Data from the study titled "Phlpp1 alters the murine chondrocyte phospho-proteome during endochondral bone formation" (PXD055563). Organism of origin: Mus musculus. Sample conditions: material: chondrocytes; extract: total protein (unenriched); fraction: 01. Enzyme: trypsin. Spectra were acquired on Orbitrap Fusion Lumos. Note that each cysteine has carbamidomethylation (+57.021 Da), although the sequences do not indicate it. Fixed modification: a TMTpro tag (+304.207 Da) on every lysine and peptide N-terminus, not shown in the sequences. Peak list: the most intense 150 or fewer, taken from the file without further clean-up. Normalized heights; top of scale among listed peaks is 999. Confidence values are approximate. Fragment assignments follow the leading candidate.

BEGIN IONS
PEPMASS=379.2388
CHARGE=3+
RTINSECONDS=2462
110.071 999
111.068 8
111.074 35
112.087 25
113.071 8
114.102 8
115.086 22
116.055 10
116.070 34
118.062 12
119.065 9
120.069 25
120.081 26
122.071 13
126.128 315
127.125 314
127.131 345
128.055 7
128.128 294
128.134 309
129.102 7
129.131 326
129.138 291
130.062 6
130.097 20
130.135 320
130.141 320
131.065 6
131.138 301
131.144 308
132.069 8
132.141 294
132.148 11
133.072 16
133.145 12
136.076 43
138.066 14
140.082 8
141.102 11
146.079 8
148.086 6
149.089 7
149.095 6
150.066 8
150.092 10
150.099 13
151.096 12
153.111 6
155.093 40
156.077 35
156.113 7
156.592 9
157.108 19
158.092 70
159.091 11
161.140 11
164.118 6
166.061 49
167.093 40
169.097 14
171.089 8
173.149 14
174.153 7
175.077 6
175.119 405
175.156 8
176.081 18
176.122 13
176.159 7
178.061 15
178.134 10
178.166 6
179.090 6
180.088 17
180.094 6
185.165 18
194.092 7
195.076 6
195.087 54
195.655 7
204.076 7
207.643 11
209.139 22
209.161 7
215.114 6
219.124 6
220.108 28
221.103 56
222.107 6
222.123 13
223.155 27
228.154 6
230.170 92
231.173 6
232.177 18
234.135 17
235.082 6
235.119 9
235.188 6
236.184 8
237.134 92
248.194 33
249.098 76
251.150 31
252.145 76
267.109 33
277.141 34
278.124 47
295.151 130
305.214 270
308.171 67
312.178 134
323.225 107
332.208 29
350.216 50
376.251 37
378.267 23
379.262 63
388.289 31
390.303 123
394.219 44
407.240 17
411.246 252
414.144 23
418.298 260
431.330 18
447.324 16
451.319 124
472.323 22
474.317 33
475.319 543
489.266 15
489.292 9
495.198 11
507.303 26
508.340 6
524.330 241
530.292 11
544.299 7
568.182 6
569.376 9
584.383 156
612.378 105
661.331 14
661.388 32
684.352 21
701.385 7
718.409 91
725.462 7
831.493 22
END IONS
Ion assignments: imm(H) 110.071; imm(H) M+1 111.074; imm(R-NH3) 112.087; tag reporter 126.128; tag reporter 127.125; tag reporter 127.131; tag reporter 128.128; tag reporter 128.134; tag reporter 129.131; tag reporter 129.138; tag reporter 130.135; tag reporter 130.141; tag reporter 131.138; tag reporter 131.144; tag reporter 132.141; tag reporter 132.148; tag reporter 133.145; y(2)++ 156.592; y(1)-H2O 157.108; y(1)-NH3 158.092; internal GH-CO 167.093; y(1) 175.119; y(1) M+1 176.122; internal GH 195.087; internal VH-CO 209.139; internal HL-CO 223.155; internal VH 237.134; internal HL 251.150; y(2)-NH3 295.151; cleaved tag 305.214; internal GHL 308.171; y(2) 312.178; internal HLV 350.216; a(1) 390.303; y(3)-NH3 394.219; internal GHLV 407.240; y(3) 411.246; b(1) 418.298; a(2) 447.324; b(2) 475.319; y(4)-NH3 507.303; y(4) 524.330; a(3) 584.383; b(3) 612.378; y(5) 661.388; y(6)-NH3 701.385; y(6) 718.409; b(4) 725.462
Potential peptides:
1. LGHLVHR [almost certain, 99%]
Mods: only the fixed ones
Molecular formula: C45[13C]7H87N15[15N]2O11
Monoisotopic mass: 1134.6947 Da
Protein: Large ribosomal subunit protein eL8 (Rpl7a, P12970)
Protein positions: 190-196
Observed mass: 1134.695 Da
Residues whose order the peaks leave open: none